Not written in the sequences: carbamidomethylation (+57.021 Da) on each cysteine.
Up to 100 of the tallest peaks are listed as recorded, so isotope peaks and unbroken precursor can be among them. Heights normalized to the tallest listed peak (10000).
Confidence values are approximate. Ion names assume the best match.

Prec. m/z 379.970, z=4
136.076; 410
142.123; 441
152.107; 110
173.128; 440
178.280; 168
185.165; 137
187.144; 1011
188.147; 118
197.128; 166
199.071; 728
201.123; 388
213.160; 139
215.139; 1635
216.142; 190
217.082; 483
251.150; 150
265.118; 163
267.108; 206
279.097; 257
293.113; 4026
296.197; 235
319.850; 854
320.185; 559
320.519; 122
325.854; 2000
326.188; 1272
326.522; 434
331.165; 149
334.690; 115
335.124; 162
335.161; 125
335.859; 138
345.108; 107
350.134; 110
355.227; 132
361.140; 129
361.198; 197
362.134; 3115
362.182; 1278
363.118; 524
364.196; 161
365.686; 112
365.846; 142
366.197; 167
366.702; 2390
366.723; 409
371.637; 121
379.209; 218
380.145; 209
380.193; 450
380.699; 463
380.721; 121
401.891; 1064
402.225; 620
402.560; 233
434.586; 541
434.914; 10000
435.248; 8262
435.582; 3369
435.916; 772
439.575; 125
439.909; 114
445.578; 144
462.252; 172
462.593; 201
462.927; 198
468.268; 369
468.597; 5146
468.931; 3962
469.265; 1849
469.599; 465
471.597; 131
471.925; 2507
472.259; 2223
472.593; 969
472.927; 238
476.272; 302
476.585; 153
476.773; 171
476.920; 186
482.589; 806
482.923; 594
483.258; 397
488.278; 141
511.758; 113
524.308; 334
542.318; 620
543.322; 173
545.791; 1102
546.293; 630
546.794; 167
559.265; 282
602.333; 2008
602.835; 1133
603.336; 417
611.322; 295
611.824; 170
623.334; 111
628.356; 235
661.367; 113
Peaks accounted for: 355.227 -> y6^2, 488.278 -> y8^2 +Q(deam)H, 325.854 -> y8^3, 545.791 -> y9^2 +D, 364.196 -> y9^3, 602.333 -> y10^2 +L, 401.891 -> y10^3, 434.914 -> y11^3 +V, 468.597 -> y12^3 +T, 215.139 -> b2 +IT, 542.318 -> b5 +VLD, 197.128 -> b2-H2O, 296.197 -> b3-H2O, 524.308 -> b5-H2O, 187.144 -> a2, 173.128 -> internal TV-CO, 185.165 -> internal VL-CO, 201.123 -> internal TV, 213.160 -> internal VL, 251.150 -> internal HL, 267.108 -> internal Q(deam)H, 380.193 -> internal Q(deam)HL, 188.147 -> a2 isotope, 216.142 -> b2 isotope, 326.188 -> y8^3 isotope, 326.522 -> y8^3 2nd isotope, 402.225 -> y10^3 isotope, 402.560 -> y10^3 2nd isotope, 435.248 -> y11^3 isotope, 435.582 -> y11^3 2nd isotope, 435.916 -> y11^3 3rd isotope, 468.931 -> y12^3 isotope, 469.265 -> y12^3 2nd isotope, 469.599 -> y12^3 3rd isotope, 543.322 -> b5 isotope, 546.293 -> y9^2 isotope, 546.794 -> y9^2 2nd isotope, 602.835 -> y10^2 isotope, 603.336 -> y10^2 2nd isotope
Proposed sequence: ITVLDQ(deam)HLRPPAR (probable)
Modified residues: deamidation on Q6 | Molecular formula: C67H113N21O19 | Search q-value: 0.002 | Species: Mus musculus | Precursor neutral mass: 1515.851 Da

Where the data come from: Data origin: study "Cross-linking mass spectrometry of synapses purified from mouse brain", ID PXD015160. Sample organism: Mus musculus. The sample: material: hippocampal synaptosomes; treatment: DSSO cross-linking. Enzyme used for proteolysis: trypsin. Note that the data were acquired on LTQ Orbitrap with CID fragmentation.